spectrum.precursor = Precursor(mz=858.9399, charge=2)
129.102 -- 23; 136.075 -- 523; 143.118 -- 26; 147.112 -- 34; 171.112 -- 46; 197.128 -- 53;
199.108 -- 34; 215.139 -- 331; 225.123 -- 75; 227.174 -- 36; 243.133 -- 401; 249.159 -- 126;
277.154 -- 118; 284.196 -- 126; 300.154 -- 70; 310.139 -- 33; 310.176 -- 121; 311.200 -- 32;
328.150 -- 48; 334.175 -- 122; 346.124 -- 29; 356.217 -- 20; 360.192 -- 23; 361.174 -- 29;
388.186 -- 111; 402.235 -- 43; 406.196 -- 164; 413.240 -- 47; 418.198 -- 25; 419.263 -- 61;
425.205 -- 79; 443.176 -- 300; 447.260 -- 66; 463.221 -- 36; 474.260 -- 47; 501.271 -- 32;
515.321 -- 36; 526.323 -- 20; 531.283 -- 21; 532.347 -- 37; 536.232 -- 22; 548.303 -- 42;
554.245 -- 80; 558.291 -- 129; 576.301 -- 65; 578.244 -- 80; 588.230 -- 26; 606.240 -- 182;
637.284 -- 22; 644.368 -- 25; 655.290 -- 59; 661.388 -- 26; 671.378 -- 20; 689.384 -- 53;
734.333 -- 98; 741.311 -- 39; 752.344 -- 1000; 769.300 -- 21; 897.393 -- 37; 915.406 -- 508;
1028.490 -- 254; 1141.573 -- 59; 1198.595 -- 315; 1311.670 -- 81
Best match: ELYLGLLYPTEDYK (confidence 99%)
PTMs: none
Formula: C82H121N15O25
Theoretical neutral mass: 1715.8658 Da
Mass error: -0.3 ppm
Bond coverage: 12 of 13
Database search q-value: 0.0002
Assignments: y1-H2O (129.102) | Imm-Y (136.075) | int(LG-CO) (143.118) | y1 (147.112) | int(LG) (171.112) | int(PT) (199.108) | a2 (215.139) | b2-H2O (225.123) | int(LL) (227.174) | b2 (243.133) | int(LY-CO) (249.159) | int(LY) (277.154) | int(LGL) (284.196) | int(PTE-H2O) (310.139) | y2 (310.176) | int(PTE) (328.150) | int(YLG) (334.175) | int(TED) (346.124) | b3-H2O (388.186) | b3 (406.196) | y3 (425.205) | int(PTED) (443.176) | int(LYLG) (447.260) | b4-H2O (501.271) | y4-H2O (536.232) | a5 (548.303) | y4 (554.245) | b5-H2O (558.291) | b5 (576.301) | int(PTEDY) (606.240) | y5-H2O (637.284) | y5 (655.290) | a6 (661.388) | b6-H2O (671.378) | b6 (689.384) | y6-H2O (734.333) | y6 (752.344) | y7-H2O (897.393) | y7 (915.406) | y8 (1028.490) | y9 (1141.573) | y10 (1198.595) | y11 (1311.670)

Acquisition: Cleavage enzyme: trypsin. Recorded on Orbitrap Fusion Lumos.